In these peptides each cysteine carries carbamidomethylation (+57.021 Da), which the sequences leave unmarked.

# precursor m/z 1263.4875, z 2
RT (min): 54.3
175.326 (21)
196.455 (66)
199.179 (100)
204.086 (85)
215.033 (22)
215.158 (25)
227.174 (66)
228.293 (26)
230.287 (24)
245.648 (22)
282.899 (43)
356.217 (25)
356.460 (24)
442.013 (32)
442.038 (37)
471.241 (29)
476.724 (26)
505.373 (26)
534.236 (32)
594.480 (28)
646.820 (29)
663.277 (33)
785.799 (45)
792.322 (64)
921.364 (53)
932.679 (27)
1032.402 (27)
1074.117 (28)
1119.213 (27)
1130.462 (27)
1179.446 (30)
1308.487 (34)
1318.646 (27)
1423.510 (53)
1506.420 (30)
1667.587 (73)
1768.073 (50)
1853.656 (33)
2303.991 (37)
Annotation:
534.236 → y_4
663.277 → y_5
792.322 → y_6
921.364 → y_7
1179.446 → y_9
1308.487 → y_10
1423.510 → y_11
1667.587 → y_13
1853.656 → y_15
227.174 → b_2
356.217 → b_3
471.241 → b_4
1032.402 → y_8-H2O
199.179 → a_2
Candidates:
1. LLEDSDGEDEDEEEEEEEEEK (high)
Mods: none
Mass error: +5.7 ppm
Bonds covered: 12 of 20
Protein match: Phosphotransferase (LOC115594786, A0A671VCB1)
Position in protein: 462-482
Organism: Sparus aurata
Precursor neutral mass: 2524.960 Da

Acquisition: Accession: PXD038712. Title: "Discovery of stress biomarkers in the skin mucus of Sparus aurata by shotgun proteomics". Taxonomy: Sparus aurata. Recorded for this sample: material: skin mucus; treatment: hypoxia. Peptides were generated by digestion with trypsin. Data were collected on Q Exactive.